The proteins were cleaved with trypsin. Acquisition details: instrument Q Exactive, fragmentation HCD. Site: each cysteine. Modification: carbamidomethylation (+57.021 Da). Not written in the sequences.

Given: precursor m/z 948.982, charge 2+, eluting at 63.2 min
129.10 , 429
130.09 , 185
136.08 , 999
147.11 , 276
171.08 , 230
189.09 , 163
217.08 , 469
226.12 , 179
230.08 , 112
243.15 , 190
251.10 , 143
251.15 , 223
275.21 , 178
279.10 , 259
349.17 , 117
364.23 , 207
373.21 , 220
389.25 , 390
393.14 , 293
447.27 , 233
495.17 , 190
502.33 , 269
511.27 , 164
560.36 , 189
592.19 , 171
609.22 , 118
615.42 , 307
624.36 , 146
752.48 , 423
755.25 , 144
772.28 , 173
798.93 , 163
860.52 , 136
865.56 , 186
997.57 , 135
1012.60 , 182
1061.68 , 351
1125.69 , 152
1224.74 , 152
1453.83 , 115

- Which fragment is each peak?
  147.11 = y(1); 275.21 = y(2); 389.25 = y(3); 502.33 = y(4); 615.42 = y(5); 752.48 = y(6); 865.56 = y(7); 1012.60 = y(8); 1125.69 = y(9); 217.08 = b(2); 495.17 = b(4); 609.22 = b(5); 772.28 = b(6); 129.10 = y(1)-H2O; 130.09 = y(1)-NH3; 1061.68 = y(9)-CH4SO; 1224.74 = y(10)-CH4SO; 592.19 = b(5)-NH3; 755.25 = b(6)-NH3; 189.09 = a(2); 230.08 = internal-DN; 243.15 = internal-NK; 251.10 = internal-DY-CO; 251.15 = internal-IH; 279.10 = internal-DY; 364.23 = internal-IHL; 393.14 = internal-YDN; 511.27 = internal-IM[+15.9949]IH; 136.08 = Y immonium

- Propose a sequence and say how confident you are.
  TDYDNYIM[+15.9949]IHLINKK 99%